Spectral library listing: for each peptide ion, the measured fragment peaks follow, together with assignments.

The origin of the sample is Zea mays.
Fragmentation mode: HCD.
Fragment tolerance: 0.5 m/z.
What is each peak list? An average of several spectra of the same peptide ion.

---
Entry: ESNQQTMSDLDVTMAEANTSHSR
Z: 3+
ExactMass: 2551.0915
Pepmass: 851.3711
peak_list:
- {mass: 272.23, intensity: 100}
- {mass: 1189.62, intensity: 88, label: "b22^2+"}
- {mass: 442.34, intensity: 56}
- {mass: 371.25, intensity: 54}
- {mass: 918.50, intensity: 52}
- {mass: 1204.58, intensity: 42, label: "y11"}
- {mass: 972.52, intensity: 38, label: "y9"}
- {mass: 1103.53, intensity: 30, label: "y10"}
- {mass: 1190.63, intensity: 28}
- {mass: 803.64, intensity: 28}
- {mass: 901.49, intensity: 27, label: "y8"}
- {mass: 772.49, intensity: 25, label: "y7"}
- {mass: 595.50, intensity: 20}
- {mass: 1205.58, intensity: 18, label: "y11 iso1"}
- {mass: 254.18, intensity: 17}
- {mass: 701.41, intensity: 16, label: "y6"}
- {mass: 973.51, intensity: 16, label: "y9 iso1"}
- {mass: 983.73, intensity: 14, label: "y18^2+ or b18^2+"}
- {mass: 313.15, intensity: 14, label: "b3-H2O"}
- {mass: 919.56, intensity: 14}
- {mass: 867.68, intensity: 13, label: "y16^2+"}
- {mass: 1104.54, intensity: 12, label: "y10 iso1"}
- {mass: 441.27, intensity: 12, label: "b4-H2O"}
- {mass: 821.46, intensity: 12}
- {mass: 486.50, intensity: 11}
- {mass: 1418.69, intensity: 11, label: "y13"}
- {mass: 1092.61, intensity: 11}
- {mass: 330.23, intensity: 11}
- {mass: 902.49, intensity: 10, label: "y8 iso1"}
- {mass: 1109.64, intensity: 10}
- {mass: 431.34, intensity: 10}
- {mass: 424.24, intensity: 10}
- {mass: 587.36, intensity: 10, label: "y5"}
- {mass: 773.51, intensity: 9, label: "y7 iso1"}
- {mass: 974.66, intensity: 9}
- {mass: 1303.70, intensity: 9, label: "y12"}
- {mass: 1038.78, intensity: 9}
- {mass: 797.48, intensity: 9}
- {mass: 175.12, intensity: 8, label: "y1"}
- {mass: 979.64, intensity: 8}
- {mass: 1108.61, intensity: 8}
- {mass: 933.21, intensity: 8, label: "y17^2+"}
- {mass: 552.39, intensity: 8, label: "y10^2+"}
- {mass: 995.55, intensity: 8}
- {mass: 273.24, intensity: 8}
- {mass: 603.07, intensity: 8, label: "y11^2+"}
- {mass: 295.20, intensity: 8}
- {mass: 399.34, intensity: 8, label: "y3"}
- {mass: 226.18, intensity: 7}
- {mass: 980.61, intensity: 7}
- {mass: 1331.69, intensity: 7, label: "b12-NH3"}
- {mass: 201.20, intensity: 7}
- {mass: 136.01, intensity: 7}
- {mass: 546.65, intensity: 7}
- {mass: 243.14, intensity: 7}
- {mass: 1206.61, intensity: 7}
- {mass: 526.29, intensity: 7}
- {mass: 1419.68, intensity: 7, label: "y13 iso1"}
- {mass: 1260.69, intensity: 6}
- {mass: 1047.82, intensity: 6, label: "y19^2+"}
- {mass: 652.39, intensity: 6, label: "y12^2+"}
- {mass: 1304.74, intensity: 6, label: "y12 iso1"}
- {mass: 262.25, intensity: 6, label: "y2"}
- {mass: 766.61, intensity: 6, label: "y14^2+"}
ID confidence: near certain